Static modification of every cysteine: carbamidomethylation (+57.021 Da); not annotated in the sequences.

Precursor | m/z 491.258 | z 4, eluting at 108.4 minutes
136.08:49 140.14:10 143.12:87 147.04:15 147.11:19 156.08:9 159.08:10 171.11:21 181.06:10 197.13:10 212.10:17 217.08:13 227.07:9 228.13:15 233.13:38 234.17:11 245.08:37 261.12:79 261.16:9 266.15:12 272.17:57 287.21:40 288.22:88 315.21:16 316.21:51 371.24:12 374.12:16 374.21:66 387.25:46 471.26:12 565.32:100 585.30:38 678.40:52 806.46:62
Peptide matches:
- PYLPNVDEEVQIGHVPR, probability 99%
Modifications: none
Chemical formula: C88H136N24O27
Explained intensity: 70%
Cleavages seen: 9 of 16
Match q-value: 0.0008
Observed mass: 1961.003 Da
Order taken from the database: P1-Y2, V6-V10, G13-H14, P16-R17
Assigned peaks: 136.08 immonium Y; 143.12 int(IG-CO); 171.11 int(IG); 197.13 int(VP); 212.10 int(PN); 217.08 int(DE-CO); 227.07 int(DE-H2O); 228.13 int(VQ); 233.13 a2; 245.08 int(DE); 261.12 b2; 272.17 y2; 371.24 y3; 374.12 int(DEE); 374.21 b3; 471.26 b4; 565.32 y5; 585.30 b5; 678.40 y6; 806.46 y7

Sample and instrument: The peptides result from digestion with trypsin. The instrument used was Q Exactive Plus.